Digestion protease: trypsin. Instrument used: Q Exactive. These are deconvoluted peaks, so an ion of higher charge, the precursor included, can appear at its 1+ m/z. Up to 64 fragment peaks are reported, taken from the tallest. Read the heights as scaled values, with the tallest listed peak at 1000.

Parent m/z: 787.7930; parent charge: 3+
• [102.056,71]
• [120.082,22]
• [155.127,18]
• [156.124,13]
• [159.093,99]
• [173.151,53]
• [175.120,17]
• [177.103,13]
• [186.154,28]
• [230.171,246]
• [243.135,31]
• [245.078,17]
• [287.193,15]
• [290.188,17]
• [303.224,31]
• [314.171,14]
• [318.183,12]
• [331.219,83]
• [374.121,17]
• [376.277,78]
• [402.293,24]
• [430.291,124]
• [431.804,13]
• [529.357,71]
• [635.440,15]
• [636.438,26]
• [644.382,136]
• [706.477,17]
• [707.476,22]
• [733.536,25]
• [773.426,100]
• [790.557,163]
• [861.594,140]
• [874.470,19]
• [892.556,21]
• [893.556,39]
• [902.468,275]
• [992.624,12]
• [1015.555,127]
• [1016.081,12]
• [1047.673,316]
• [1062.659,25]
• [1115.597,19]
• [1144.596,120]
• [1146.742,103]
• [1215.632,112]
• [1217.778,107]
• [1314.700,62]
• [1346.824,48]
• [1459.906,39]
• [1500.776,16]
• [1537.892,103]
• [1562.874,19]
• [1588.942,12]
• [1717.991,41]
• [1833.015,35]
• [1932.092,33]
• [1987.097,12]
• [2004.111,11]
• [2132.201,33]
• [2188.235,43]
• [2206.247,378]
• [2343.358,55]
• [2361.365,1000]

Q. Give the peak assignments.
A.
immonium E: 102.06
immonium W: 159.09
tag ion: 230.17
internal EL: 243.14
internal DE: 245.08
a1: 303.22
internal VVD: 314.17
b1: 331.22
internal DEE: 374.12
y1: 376.28
a2: 402.29
b2: 430.29
b3: 529.36
b4: 644.38
y2: 733.54
b5: 773.43
y3: 790.56
y4: 861.59
a6: 874.47
b6: 902.47
b7: 1015.56
y14^2+: 1016.08
y5: 1047.67
b8: 1144.60
y6: 1146.74
b9: 1215.63
y7: 1217.78
b10: 1314.70
y8: 1346.82
y9: 1459.91
b11: 1500.78
y10: 1588.94
y11: 1717.99
y12: 1833.02
y13: 1932.09
prec: 2361.37

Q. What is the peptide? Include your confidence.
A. (+229.16)-TVVDEELEAVWAGK(+229.16)K(+229.16)
Assignment confidence: 99%